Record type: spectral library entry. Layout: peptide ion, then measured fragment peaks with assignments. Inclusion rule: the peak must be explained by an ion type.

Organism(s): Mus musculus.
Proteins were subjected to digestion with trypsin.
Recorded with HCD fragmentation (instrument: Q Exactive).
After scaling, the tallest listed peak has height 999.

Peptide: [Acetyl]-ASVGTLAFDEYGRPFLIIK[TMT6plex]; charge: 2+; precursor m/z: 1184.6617
120.081,105 Imm-F;
136.076,86 Imm-Y;
159.077,82 GT internal;
159.113,209 SV-CO internal;
183.077,95 b2-H2O;
187.108,97 SV internal;
201.087,236 b2;
217.134,102 PF-CO internal;
230.170,626 intact tag;
240.135,100 VGT-H2O internal;
244.129,88 SVG internal;
245.129,204 PF internal;
258.145,55 VGT internal;
272.161,229 a3;
282.145,685 b3-H2O;
300.156,560 b3;
339.167,48 b4-H2O;
343.198,49 GTLA internal;
345.176,41 SVGT internal;
357.177,509 b4;
358.213,158 PFL internal;
359.249,48 y1-NH3;
376.276,999 y1;
440.214,614 b5-H2O;
458.225,251 b5;
471.297,59 PFLI internal;
489.360,522 y2;
506.237,70 EYGR internal;
553.298,301 b6-H2O;
571.310,47 b6;
602.444,260 y3;
642.347,53 b7;
668.422,174 y9^2+;
715.528,101 y4;
723.937,56 y10-H2O^2+;
732.943,373 y10^2+;
733.444,387 y10^2+ 13C;
959.650,313 y6;
1176.158,44 parent-NH3^2+;
1409.672,44 b13;
1464.878,50 y10;
1465.879,51 y10 13C;
1579.901,42 y11;
1580.905,60 y11 13C;
1726.978,53 y12;
1798.015,48 y13;
1799.012,84 y13 13C
Certainty: 0.99